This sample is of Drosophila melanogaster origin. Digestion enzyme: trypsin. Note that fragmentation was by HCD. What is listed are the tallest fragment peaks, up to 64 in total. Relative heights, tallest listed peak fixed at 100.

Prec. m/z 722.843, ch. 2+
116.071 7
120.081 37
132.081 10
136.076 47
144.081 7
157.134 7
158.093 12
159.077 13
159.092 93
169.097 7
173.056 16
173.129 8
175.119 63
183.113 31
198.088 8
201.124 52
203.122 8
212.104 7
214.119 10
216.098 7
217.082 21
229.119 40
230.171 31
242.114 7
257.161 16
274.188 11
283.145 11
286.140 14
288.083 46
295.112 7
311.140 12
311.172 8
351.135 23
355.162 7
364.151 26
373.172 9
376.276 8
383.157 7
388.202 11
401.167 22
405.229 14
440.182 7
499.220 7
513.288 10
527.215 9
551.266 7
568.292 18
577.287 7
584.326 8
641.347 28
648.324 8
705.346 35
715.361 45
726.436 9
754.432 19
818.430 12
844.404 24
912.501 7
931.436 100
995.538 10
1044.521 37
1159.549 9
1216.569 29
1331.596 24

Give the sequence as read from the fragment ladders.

The 2+ precursor ion, m/z 722.843, has neutral mass 1443.671 Da.

Starting from water plus a proton (19.018), the y series reads from the C-terminus:
y1 175.119: +156.101 = R
y2 274.188: +99.069 = V
y3 405.229: +131.041 = M
y4 568.292: +163.063 = Y
y5 715.361: +147.069 = F
y6 844.404: +129.043 = E
y7 931.436: +87.032 = S
y8 1044.521: +113.085 = L/I
y9 1159.549: +115.028 = D
y10 1216.569: +57.020 = G
y11 1331.596: +115.027 = D
Delta mass, final y ion to intact peptide (MH+): 113.08 = L/I

Beginning at a proton (1.007), read the b ions from the N-terminus:
b2 229.119: +228.112 = a gap, perhaps D + L/I, or E + V, or M + P
b3 286.140: +57.021 = G
b4 401.167: +115.027 = D

LDGDISEFYMVR, calculated mass 1443.670 Da, is the peptide that was matched. Telling L from I takes more than these masses.

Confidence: secure, 99%
Peak labels: 120.08 is immonium F | 136.08 is immonium Y | 158.09 is y1-NH3 | 173.06 is int DG | 175.12 is y1 | 201.12 is a2 | 217.08 is int SE | 229.12 is b2 | 257.16 is y2-NH3 | 274.19 is y2 | 283.15 is int FY-CO | 286.14 is b3 | 288.08 is int DGD | 295.11 is int YM | 311.14 is int FY | 364.15 is int SEF | 373.17 is a4 | 383.16 is b4-H2O | 388.20 is y3-NH3 | 401.17 is b4 | 405.23 is y3 | 440.18 is int EFY | 527.22 is int SEFY | 551.27 is y4-NH3 | 568.29 is y4 | 715.36 is y5 | 844.40 is y6 | 931.44 is y7 | 1044.52 is y8 | 1159.55 is y9 | 1216.57 is y10 | 1331.60 is y11